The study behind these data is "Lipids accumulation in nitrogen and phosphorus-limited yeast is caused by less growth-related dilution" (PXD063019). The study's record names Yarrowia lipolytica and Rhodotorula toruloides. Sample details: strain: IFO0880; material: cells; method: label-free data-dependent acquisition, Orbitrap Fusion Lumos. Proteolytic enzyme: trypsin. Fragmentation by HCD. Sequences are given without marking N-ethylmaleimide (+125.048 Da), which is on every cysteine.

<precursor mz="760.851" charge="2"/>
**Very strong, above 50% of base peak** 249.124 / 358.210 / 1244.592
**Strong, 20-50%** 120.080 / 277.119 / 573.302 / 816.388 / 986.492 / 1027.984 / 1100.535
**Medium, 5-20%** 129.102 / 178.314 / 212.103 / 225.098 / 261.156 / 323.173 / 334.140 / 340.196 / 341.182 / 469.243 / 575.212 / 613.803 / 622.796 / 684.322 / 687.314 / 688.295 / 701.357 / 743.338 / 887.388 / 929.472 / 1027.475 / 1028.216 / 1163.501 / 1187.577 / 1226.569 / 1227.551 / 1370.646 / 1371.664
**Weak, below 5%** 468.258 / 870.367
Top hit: FEGSNGLDQSQPNK (confident)
Chemical formula: C63H97N19O25; Matched intensity: 81%; Observed mass: 1519.687 Da; Residues whose order the peaks leave open: S10-Q11, N13-K14
Fragment matches:
358.210 → y3
1244.592 → y12
249.124 → a2
816.388 → y7
986.492 → y9
277.119 → b2
120.080 → immonium F
573.302 → y5
1100.535 → y10
701.357 → y6
929.472 → y8
575.212 → b6-NH3
1187.577 → y11
261.156 → y2
341.182 → y3-NH3
687.314 → y13++
1227.551 → y12-NH3
334.140 → b3
469.243 → y4-NH3
340.196 → y3-H2O
129.102 → y1-H2O
688.295 → b7-NH3
1163.501 → b11
1226.569 → y12-H2O
212.103 → internal PN
622.796 → y12++
468.258 → y4-H2O